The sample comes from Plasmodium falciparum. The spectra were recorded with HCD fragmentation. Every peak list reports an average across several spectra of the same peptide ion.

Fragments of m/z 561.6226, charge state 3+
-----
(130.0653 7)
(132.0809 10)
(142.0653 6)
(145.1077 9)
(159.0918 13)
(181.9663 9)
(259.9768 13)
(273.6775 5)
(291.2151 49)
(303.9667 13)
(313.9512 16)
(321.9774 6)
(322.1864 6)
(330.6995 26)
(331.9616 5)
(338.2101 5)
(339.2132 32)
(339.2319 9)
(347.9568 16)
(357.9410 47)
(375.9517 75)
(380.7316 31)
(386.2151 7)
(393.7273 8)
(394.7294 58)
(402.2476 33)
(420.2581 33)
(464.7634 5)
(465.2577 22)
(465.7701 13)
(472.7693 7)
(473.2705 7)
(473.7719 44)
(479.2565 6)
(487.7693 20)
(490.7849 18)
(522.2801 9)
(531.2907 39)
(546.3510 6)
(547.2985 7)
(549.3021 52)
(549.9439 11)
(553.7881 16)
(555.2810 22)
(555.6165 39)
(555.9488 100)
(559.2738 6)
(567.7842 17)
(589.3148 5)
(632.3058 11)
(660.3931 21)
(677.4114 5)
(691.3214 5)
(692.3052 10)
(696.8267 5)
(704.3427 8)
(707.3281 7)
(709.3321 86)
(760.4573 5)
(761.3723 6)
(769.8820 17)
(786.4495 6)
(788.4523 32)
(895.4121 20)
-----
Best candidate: (itraq4)-K(itraq4)ENQWC(cam)EEK(itraq4) [almost certain]
Modified residues: an iTRAQ 4-plex tag on the N-terminus, an iTRAQ 4-plex tag on K1, carbamidomethylation on C6 and an iTRAQ 4-plex tag on K9
Theoretical neutral mass: 1681.8459 Da
Peak annotations: tag ion (145.1077), Imm-W (159.0918), b2(2+) (273.6775), y1 (291.2151), b3-NH3(2+) (322.1864), b3(2+) (330.6995), b4-NH3(2+) (386.2151), b4(2+) (394.7294), y2-H2O (402.2476), y2 (420.2581), b5-NH3(2+) (479.2565), b5(2+) (487.7693), y3-H2O (531.2907), b2 (546.3510), y3 (549.3021), p-H2O(3+) (555.6165), p-NH3(3+) (555.9488), b6-NH3(2+) (559.2738), b6(2+) (567.7842), b7(2+) (632.3058), b3 (660.3931), y4-H2O (691.3214), y4-NH3 (692.3052), b8(2+) (696.8267), y4 (709.3321), a4 (760.4573), b4 (788.4523), y5 (895.4121)